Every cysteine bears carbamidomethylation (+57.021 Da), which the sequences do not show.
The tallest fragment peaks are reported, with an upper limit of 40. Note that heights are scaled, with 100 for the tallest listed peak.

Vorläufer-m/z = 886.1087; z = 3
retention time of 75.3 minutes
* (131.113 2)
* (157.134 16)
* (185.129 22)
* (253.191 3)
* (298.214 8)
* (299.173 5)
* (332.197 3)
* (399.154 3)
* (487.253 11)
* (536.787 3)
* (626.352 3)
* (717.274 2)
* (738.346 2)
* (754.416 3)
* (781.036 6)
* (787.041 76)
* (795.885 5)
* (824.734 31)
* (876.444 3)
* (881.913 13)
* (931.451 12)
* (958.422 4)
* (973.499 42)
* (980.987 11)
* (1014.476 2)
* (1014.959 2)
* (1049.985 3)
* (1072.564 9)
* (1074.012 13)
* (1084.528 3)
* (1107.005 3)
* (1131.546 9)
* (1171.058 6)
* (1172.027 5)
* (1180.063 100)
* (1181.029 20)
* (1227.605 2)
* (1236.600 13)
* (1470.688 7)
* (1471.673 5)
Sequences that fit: {"AILPDGEVVGDSARYEIEHCLANK": "good, 90%"}
Modified residues: only the fixed ones; Chemical formula: C114H182N32O39S; Calculated mass: 2655.2963 Da; Mass error: +3.0 ppm; Bond coverage: 9 of 23; Protein: Alpha-2-macroglobulin (A2M, Q7SIH1); Protein positions: 544-567; Termini: one end was not made by the enzyme; Stretches of unproven order: A1-I2, G6-E7, G10-D11, S12-L21, A22-K24
What each peak is: 332.197 = y3 +ANK, 795.885 = y13 2+, 881.913 = y15 2+ +GD, 931.451 = y16 2+ +V, 980.987 = y17 2+ +V, 1074.012 = y19 2+ +GE, 1131.546 = y20 2+ +D, 1180.063 = y21 2+ +P, 787.041 = y21 3+, 1236.600 = y22 2+ +L, 824.734 = y22 3+, 185.129 = b2 +AI, 298.214 = b3 +L, 1171.058 = y21-H2O 2+, 1227.605 = y22-H2O 2+, 157.134 = a2, 299.173 = internal LAN, 399.154 = internal PDGE

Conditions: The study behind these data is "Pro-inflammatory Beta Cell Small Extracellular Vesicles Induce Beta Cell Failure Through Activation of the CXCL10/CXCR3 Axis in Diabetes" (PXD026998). Sample from Mus musculus. Sample conditions: strain: MIN6; material: small extracellular vesicles from beta cells; treatment: pro-inflammatory cytokines. Protease: trypsin. Run on Orbitrap Fusion Lumos, fragmented with HCD.